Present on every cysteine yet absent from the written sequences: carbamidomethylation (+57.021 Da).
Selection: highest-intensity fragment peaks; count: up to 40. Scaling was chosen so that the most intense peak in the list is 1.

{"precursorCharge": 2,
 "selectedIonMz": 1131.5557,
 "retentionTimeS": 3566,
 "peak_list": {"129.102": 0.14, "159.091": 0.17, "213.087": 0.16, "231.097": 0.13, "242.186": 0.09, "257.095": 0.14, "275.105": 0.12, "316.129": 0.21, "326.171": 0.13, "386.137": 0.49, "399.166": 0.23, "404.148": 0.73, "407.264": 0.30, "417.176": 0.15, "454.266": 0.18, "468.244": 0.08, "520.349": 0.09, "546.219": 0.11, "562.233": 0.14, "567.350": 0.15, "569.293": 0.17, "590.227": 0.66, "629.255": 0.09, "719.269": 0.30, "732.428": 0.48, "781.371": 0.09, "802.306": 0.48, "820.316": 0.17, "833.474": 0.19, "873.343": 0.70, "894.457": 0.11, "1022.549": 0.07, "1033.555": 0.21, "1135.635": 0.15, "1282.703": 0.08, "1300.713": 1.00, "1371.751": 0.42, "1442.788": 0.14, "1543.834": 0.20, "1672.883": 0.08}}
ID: (ac)-MTEWETAAPAVAETPDIKLF
How sure: 0.99
PTMs: acetylation on the N-terminus | Precursor mass error: +1.9 ppm | Matched intensity: 93% | Backbone bonds with an ion: 12 of 19 | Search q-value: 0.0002 | Protein's organism: Homo sapiens
Assigned peaks:
mz,ion
1300.71,y12
404.15,b3
873.34,b7-H2O
590.23,b4
386.14,b3-H2O
732.43,y6
802.31,b6-H2O
1371.75,y13
407.26,y3
719.27,b5
399.17,int(TEW-H2O)
316.13,int(EW)
1033.56,y9
1543.83,y15
833.47,y7
454.27,int(PDIK)
569.29,int(PAVAET)
159.09,imm(W)
820.32,b6
213.09,int(PD)
417.18,int(TEW)
567.35,int(PDIKL)
257.10,b2-H2O
562.23,a4
1442.79,y14
231.10,int(TE)
326.17,int(PDI)
275.11,b2
546.22,int(TEWE)
520.35,y4
242.19,int(IK)
468.24,int(PAVAE)
1672.88,y16
1282.70,y12-H2O

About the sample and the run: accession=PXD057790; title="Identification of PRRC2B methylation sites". organism=Homo sapiens. Recorded for this sample: strain: HEK 293T; extract: chymotrypsin digest. Enzyme: chymotrypsin. Run on Q Exactive, fragmented with HCD.